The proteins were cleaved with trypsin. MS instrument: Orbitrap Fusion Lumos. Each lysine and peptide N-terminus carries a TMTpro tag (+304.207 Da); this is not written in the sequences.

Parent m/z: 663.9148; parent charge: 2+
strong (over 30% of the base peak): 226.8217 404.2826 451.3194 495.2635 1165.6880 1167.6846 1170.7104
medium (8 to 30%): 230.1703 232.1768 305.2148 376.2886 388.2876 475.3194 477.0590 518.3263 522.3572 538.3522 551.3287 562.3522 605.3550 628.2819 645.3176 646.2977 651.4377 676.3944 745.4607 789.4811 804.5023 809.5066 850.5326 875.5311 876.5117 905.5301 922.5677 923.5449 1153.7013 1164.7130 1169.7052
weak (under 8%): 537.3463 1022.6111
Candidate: VNSALSK, 99%
Mods: only the fixed ones | Molecular formula: C46[13C]14H105N11[15N]4O17 | Share of listed intensity explained: 32% | Neutral mass: 1325.815 Da | Order not shown by the fragments: none
Fragment matches: 451.32 [y(1)], 538.35 [y(2)], 651.44 [y(3)], 809.51 [y(5)], 923.54 [y(6)], 404.28 [b(1)], 518.33 [b(2)], 605.36 [b(3)], 676.39 [b(4)], 789.48 [b(5)], 876.51 [b(6)], 905.53 [y(6)-H2O], 376.29 [a(1)], 305.21 [intact tag]